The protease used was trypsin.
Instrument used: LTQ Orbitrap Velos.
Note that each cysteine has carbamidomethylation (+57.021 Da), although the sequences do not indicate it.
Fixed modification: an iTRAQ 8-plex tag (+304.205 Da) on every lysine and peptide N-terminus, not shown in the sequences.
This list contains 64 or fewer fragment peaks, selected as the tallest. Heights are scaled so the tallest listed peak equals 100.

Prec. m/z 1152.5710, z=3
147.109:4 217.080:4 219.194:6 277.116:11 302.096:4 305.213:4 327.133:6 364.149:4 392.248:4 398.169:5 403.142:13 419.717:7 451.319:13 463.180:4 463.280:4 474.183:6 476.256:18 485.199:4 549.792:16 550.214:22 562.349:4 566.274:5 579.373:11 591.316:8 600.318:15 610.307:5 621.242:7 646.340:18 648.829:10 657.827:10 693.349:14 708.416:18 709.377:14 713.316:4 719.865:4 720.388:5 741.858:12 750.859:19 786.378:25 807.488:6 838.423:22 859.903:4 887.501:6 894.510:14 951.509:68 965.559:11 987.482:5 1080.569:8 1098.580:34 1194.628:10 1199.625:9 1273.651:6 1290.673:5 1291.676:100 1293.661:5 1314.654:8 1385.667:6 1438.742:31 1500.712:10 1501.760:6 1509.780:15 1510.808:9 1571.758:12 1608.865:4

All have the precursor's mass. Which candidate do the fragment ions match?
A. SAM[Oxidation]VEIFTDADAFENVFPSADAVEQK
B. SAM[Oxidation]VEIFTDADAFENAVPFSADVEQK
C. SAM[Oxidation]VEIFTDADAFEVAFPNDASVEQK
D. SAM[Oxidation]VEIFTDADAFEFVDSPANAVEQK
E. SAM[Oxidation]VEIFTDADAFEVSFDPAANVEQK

C
Matches (b and y ions) = 17 for A, 18 for B, 26 for C, 17 for D and 18 for E.

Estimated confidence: high, 99%
Peak labels: 451.319: y1; 579.373: y2; 708.416: y3; 807.488: y4; 894.510: y5; 965.559: y6; 1080.569: y7; 1194.628: y8; 1291.676: y9; 646.340: y9++; 1438.742: y10; 719.865: y10++; 1509.780: y11; 1608.865: y12; 392.248: b1; 463.280: b2; 610.307: b3; 709.377: b4; 838.423: b5; 951.509: b6; 1098.580: b7; 1199.625: b8; 1314.654: b9; 1385.667: b10; 1500.712: b11; 1571.758: b12; 562.349: y2-NH3; 1273.651: y9-H2O; 217.080: int(TD); 277.116: int(FE); 302.096: int(DAD); 364.149: int(FTD); 403.142: int(TDAD); 463.180: int(DAFE); 485.199: int(PNDAS); 305.213: tag ion